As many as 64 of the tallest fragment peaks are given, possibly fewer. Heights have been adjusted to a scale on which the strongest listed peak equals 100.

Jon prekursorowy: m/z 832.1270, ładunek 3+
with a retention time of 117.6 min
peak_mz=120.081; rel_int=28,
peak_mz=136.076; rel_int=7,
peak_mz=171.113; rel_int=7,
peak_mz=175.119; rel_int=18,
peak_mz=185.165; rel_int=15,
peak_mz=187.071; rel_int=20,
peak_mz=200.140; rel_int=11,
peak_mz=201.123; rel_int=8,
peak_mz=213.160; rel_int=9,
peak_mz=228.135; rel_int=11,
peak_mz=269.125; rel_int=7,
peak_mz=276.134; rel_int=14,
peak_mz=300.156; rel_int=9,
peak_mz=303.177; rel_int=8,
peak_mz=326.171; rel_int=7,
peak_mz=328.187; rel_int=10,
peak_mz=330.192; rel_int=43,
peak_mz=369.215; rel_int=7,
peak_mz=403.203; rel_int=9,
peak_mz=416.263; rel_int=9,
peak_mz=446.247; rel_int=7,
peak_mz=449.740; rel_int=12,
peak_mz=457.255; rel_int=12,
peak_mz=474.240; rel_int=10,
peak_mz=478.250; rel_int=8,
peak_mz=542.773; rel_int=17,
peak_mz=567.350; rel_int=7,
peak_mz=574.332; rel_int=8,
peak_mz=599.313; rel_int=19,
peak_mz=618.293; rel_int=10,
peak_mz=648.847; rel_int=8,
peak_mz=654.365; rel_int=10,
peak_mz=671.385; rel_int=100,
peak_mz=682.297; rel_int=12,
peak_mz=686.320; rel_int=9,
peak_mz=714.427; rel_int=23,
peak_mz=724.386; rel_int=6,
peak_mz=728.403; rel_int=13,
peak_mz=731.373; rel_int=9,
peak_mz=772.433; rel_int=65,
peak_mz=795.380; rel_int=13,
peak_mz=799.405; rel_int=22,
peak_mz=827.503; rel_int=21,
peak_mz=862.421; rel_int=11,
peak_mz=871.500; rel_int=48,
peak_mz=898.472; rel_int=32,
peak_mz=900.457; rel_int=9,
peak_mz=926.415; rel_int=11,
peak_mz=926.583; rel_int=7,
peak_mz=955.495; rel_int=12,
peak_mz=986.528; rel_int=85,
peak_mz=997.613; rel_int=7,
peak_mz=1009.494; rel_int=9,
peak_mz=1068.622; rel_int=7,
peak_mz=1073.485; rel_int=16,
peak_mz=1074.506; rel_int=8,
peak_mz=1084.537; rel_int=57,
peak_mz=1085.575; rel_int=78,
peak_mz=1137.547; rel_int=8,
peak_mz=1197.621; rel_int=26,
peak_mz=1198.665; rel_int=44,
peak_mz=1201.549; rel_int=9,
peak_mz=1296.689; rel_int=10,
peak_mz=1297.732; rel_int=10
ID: LAAM(+15.99)APDLVGELVLVDVTPSALQR
Confidence: firm
Close rivals: -
Explained intensity: 53%
Bonds covered: 17 of 23
Neutral mass: 2493.359 Da
Peak labels:
175.119: y1
185.165: internal LV-28
187.071: internal GE
201.123: internal VT
213.160: internal LV
300.156: internal GEL
303.177: y2
326.171: internal PDL
328.187: internal DLV
369.215: internal PSAL
403.203: b4
416.263: y3
446.247: a5
474.240: b5
574.332: y5
654.365: y6-17
671.385: y6
686.320: b7
772.433: y7
799.405: b8
871.500: y8
898.472: b9
955.495: b10
986.528: y9
1084.537: b11
1197.621: b12
1296.689: b13

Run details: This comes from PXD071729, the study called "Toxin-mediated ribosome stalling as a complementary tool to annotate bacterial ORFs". The biological material was derived from Mycobacterium tuberculosis H37Rv. Proteolytic enzyme: trypsin. Data were collected on Orbitrap Eclipse.